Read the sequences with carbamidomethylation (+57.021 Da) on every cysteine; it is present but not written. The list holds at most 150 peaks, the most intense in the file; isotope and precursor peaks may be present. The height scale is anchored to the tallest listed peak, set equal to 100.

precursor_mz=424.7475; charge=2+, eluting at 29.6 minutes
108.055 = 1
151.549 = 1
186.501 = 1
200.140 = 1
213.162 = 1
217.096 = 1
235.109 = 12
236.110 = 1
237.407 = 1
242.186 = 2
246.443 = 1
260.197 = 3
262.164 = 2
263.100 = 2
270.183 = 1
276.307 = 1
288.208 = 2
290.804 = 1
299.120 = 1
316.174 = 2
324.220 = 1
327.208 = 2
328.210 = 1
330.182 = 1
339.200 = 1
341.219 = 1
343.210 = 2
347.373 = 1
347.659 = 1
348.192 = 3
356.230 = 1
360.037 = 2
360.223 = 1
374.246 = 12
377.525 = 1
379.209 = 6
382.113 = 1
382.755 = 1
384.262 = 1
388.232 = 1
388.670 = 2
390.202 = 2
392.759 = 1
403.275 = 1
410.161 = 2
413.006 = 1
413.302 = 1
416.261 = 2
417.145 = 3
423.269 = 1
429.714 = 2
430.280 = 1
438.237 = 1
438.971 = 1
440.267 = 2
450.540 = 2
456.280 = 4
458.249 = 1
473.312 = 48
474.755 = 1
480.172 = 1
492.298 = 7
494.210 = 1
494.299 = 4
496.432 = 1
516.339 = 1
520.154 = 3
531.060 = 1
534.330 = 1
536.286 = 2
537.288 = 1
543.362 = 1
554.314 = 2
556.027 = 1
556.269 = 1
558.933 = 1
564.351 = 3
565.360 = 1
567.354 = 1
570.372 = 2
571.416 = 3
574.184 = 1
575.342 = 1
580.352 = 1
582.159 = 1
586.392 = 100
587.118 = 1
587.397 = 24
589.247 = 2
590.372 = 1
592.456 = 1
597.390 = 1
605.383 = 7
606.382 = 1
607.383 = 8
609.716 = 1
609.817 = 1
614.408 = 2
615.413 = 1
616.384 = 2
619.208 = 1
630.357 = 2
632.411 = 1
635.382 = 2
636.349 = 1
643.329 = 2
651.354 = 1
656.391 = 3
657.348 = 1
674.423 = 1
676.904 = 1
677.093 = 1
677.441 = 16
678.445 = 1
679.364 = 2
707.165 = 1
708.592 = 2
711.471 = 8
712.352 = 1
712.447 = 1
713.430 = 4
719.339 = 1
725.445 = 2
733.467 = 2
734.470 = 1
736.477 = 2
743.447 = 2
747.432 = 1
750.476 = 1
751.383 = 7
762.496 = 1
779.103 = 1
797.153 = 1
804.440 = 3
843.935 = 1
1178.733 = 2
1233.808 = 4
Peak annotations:
y5 586.39
y4 473.31
y5 isotope 587.40
a2 235.11
y3 374.25
y4-NH3 456.28
y2 260.20
a3 348.19
y2-H2O 242.19
b2 263.10
y6 733.47
y3-H2O 356.23
int(LV) 213.16
a2 isotope 236.11
y6 isotope 734.47
Peptide call: DFLVNIK
Conf.: secure
Modifications: none
Monoisotopic mass: 847.4804 Da
Precursor mass error: +0.1 ppm
Matched intensity: 51%
Cleavages seen: 5 of 6
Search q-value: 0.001

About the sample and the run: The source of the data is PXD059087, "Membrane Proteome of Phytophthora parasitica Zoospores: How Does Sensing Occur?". The biological material was derived from Phytophthora nicotianae. Experimental condition: material: zoospore flagella membrane fraction; time: zoospore stage; medium: V8 liquid medium, then 2% water agar for 7 days, zoospores released in water; extract: membrane-enriched (Mem-PER), SDS-PAGE gel band in-gel tryptic digest. Cleavage enzyme: trypsin. These spectra were measured on timsTOF Pro.